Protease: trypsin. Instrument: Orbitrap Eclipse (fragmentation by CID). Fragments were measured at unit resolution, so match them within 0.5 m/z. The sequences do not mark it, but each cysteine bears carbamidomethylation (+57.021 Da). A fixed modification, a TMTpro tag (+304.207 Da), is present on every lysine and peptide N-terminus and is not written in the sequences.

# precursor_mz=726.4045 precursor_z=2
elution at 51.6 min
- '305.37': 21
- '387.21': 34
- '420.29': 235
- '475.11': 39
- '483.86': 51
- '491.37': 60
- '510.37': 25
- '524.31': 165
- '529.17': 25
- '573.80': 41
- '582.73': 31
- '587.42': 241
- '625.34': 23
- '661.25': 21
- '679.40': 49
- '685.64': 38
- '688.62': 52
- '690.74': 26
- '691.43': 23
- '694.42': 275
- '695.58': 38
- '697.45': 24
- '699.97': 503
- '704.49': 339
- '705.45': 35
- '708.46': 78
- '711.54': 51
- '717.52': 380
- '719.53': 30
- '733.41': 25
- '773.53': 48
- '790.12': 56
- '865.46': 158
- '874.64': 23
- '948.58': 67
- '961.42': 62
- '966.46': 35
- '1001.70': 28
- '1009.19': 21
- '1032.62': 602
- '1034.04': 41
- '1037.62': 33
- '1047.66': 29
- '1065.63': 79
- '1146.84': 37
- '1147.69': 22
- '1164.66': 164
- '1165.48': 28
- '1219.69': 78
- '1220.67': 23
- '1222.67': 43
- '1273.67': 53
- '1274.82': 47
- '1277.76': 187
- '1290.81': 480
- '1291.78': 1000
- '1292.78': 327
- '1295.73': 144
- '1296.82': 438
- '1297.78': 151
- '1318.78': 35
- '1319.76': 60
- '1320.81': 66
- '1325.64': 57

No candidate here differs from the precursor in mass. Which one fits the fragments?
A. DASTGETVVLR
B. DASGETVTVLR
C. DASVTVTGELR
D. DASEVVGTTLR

Candidate A. The counts of b and y ions that match are 14 for A, 12 for B, 7 for C and 7 for D.

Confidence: 99%
Interpreted peaks:
1032.62 y10+
717.52 p-H2O++
587.42 y5+
420.29 b1+
1277.76 b10+
1164.66 b9+
865.46 b6+
1065.63 b8+
708.46 a5+
948.58 b7-H2O+
491.37 b2+
679.40 b4+
773.53 y7+
966.46 b7+
1037.62 a8+
1047.66 b8-H2O+
1165.48 b9+ isotope
874.64 y8+